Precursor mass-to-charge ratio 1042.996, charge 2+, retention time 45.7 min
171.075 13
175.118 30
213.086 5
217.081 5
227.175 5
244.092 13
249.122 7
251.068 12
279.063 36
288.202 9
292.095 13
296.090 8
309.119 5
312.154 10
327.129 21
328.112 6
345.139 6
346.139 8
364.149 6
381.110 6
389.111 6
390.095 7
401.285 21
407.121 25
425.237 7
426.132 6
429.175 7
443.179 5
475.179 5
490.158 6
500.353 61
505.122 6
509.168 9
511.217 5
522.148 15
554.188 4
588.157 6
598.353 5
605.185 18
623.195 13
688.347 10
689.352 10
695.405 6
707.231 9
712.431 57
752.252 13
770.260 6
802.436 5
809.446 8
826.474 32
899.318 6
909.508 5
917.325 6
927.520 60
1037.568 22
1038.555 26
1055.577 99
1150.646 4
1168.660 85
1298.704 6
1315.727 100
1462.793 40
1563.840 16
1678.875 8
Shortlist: {"DM(diox)QDTFFIQTNPDVLLR": "90%"}
Modified residues: dioxidation on M2
Elemental formula: C91H141N23O31S
Theoretical neutral mass: 2083.9885 Da
Backbone bonds with an ion: 14 of 16
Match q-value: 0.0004
Observed mass: 2083.977 Da
Marked peaks: {"y11": 1315.727, "y9": 1055.577, "y10": 1168.660, "y4": 500.353, "y8": 927.520, "y6": 712.431, "y12": 1462.793, "b2": 279.063, "y7": 826.474, "y1": 175.118, "y9-NH3": 1038.555, "b3": 407.121, "y9-H2O": 1037.568, "internal-NPD": 327.129, "y3": 401.285, "b5-H2O": 605.185, "y13": 1563.840, "b4": 522.148, "internal-QD": 244.092, "b6-H2O": 752.252, "b5": 623.195, "internal-M(diox)Q": 292.095, "a2": 251.068, "internal-PDV": 312.154, "y2": 288.202, "internal-DTF-H2O": 346.139, "y14": 1678.875, "y7-NH3": 809.446, "internal-TF": 249.122, "b3-NH3": 390.095, "internal-PDVL": 425.237, "b6": 770.260, "b7": 917.325, "internal-QDT": 345.139, "internal-DTF": 364.149, "b4-NH3": 505.122, "b7-H2O": 899.318, "b3-H2O": 389.111, "y6-NH3": 695.405, "y11-NH3": 1298.704, "internal-PD": 213.086, "y8-H2O": 909.508, "y5-NH3": 598.353, "internal-DT": 217.081, "internal-LL": 227.175, "internal-DTFF": 511.217, "y10-H2O": 1150.646}

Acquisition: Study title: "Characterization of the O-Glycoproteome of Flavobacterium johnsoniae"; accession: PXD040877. Species of origin: Flavobacterium johnsoniae UW101. Experimental condition: strain: UW101; material: soluble fraction; extract: SDS-PAGE gel bands, trypsin digest. Digested with trypsin. The experiment used Orbitrap Fusion Lumos as its mass spectrometer.